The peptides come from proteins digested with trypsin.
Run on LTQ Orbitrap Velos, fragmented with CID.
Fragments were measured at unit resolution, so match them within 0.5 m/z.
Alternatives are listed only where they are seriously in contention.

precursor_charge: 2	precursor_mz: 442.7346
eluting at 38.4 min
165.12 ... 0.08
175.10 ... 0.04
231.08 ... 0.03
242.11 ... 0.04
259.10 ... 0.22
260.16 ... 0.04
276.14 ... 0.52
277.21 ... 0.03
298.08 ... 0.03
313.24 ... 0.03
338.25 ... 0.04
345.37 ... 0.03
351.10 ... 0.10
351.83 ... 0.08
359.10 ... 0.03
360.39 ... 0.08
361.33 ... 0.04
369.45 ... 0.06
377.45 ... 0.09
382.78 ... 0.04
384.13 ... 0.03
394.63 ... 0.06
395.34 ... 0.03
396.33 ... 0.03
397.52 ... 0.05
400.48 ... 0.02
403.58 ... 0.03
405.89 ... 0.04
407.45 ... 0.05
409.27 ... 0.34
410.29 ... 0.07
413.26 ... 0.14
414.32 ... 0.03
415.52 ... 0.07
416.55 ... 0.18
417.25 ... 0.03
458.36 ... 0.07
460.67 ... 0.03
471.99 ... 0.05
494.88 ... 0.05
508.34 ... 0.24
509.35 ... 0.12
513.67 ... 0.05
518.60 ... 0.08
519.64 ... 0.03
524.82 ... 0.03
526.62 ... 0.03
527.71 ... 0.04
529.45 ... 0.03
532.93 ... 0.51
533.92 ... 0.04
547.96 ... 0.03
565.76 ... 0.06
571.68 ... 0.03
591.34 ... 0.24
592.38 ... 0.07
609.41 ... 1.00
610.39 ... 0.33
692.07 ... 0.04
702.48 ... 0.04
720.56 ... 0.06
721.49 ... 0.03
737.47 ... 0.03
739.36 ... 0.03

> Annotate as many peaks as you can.
y1 +R 175.10
y2 +Y 338.25
y3 +A 409.27
y4 +V 508.34
y5 +T 609.41
y6 +Q 737.47
b2 +FQ 276.14
y5-H2O 591.34
b2-NH3 259.10
b4-H2O 458.36
y6-H2O²⁺ or b3-NH3 360.39
y3 13C 410.29
y5 13C 610.39

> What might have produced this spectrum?
FQTVAYR 99%